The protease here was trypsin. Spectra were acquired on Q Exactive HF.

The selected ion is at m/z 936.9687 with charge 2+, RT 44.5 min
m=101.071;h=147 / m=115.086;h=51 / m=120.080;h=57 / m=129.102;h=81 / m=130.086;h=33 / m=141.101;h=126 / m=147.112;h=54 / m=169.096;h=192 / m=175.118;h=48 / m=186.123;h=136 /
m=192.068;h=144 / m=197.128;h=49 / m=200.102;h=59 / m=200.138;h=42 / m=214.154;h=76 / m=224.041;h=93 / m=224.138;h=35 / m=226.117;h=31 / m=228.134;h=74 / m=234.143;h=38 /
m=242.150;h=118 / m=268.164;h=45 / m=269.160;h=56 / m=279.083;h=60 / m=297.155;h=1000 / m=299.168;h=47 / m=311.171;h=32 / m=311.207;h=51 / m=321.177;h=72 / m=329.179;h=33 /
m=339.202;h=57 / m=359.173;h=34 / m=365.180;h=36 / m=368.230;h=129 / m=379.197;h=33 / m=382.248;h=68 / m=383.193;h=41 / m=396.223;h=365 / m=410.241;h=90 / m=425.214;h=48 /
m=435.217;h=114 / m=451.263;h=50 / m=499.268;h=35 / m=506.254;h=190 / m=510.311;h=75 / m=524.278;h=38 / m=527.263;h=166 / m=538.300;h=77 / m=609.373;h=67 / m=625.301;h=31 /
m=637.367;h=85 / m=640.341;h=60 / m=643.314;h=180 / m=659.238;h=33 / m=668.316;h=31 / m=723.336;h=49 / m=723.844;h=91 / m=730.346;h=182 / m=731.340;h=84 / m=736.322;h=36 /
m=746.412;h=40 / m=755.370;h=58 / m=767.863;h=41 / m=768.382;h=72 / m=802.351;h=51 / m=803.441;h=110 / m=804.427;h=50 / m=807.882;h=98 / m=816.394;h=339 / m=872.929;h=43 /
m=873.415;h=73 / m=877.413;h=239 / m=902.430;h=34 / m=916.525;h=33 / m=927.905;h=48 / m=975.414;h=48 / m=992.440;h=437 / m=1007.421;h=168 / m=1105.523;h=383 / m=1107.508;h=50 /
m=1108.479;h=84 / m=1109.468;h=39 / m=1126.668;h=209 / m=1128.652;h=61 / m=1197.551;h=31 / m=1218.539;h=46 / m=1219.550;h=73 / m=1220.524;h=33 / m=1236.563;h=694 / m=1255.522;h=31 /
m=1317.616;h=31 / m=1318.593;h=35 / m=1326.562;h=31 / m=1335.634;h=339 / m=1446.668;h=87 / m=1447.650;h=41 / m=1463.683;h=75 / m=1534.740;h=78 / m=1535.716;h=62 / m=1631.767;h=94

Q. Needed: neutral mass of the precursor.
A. It comes to 1871.923 Da, via (m/z − 1.00728) × 2.

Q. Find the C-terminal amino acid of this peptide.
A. The residue is lysine (K).

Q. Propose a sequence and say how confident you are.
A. AGLPAQVMIDFSHANSSK
Probability correct: 99%

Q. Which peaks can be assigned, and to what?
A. {"297.155": "internal PAQ", "1236.563": "y11", "992.440": "y9", "1105.523": "y10", "396.223": "internal PAQV", "1335.634": "y12", "816.394": "y15²⁺", "877.413": "y8", "169.096": "internal PA", "506.254": "y5", "730.346": "y7", "643.314": "y6", "527.263": "internal PAQVM", "101.071": "a2", "141.101": "internal PA-CO", "242.150": "b3", "435.217": "y4", "807.882": "y15-NH3²⁺", "1631.767": "y15", "723.844": "y13-NH3²⁺", "410.241": "b5", "1446.668": "y13-NH3", "637.367": "b7", "129.102": "y1-H2O", "1534.740": "y14", "538.300": "b6", "214.154": "a3", "1463.683": "y13", "228.134": "internal QV", "1219.550": "y11-NH3", "321.177": "y3", "609.373": "a7", "1535.716": "b15-NH3", "200.102": "internal AQ", "120.080": "imm F", "339.202": "b4", "147.112": "y1", "311.207": "a4", "723.336": "y13-H2O²⁺", "975.414": "y9-NH3", "299.168": "internal AQV", "1218.539": "y11-H2O", "268.164": "internal GLP", "872.929": "y16²⁺", "200.138": "internal QV-CO", "767.863": "y14²⁺", "234.143": "y2", "1318.593": "y12-NH3", "224.138": "b3-H2O", "359.173": "internal QVM", "130.086": "y1-NH3", "1317.616": "y12-H2O", "668.316": "y12²⁺", "625.301": "y6-H2O"}

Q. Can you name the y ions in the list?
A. y1, y2, y3, y4, y5, y6, y7, y8, y9, y10, y11, y12, y13, y14, y15 and y16.

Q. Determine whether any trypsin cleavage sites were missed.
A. Missed cleavages: none.

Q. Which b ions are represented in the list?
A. b3, b4, b5, b6 and b7.

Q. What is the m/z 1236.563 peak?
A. The ion observed at m/z 1236.563 is y11. It represents the last 11 residues (MIDFSHANSSK), charge 1+.